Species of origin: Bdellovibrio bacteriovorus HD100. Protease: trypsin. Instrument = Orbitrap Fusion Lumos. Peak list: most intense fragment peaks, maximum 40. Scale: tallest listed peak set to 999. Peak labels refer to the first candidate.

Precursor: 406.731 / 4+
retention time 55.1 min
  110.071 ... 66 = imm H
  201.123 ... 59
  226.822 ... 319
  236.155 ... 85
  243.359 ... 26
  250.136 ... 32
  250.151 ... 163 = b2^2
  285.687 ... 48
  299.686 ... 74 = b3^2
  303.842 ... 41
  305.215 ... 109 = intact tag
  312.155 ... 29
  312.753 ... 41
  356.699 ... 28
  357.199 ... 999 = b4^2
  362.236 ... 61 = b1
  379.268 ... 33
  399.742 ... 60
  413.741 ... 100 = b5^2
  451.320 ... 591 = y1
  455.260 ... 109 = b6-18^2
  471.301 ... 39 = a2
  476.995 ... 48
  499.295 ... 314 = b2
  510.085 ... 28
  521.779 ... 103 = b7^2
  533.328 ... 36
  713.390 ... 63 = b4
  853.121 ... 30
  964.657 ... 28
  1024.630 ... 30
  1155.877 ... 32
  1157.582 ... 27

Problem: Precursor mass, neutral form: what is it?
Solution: (m/z − 1.00728) × 4 = 1622.895 Da.

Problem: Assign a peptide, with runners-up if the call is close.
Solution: [+304.2071]-GHVDLTDMK[+304.2071], probability 0.99

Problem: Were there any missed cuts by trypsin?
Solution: None present.

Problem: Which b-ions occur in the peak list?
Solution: b1, b2, b3, b4, b5 and b7.

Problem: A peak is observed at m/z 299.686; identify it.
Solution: mz=299.686; ion=b3^2; description=the first 3 residues (GHV), charge 2+

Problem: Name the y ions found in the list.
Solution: y1.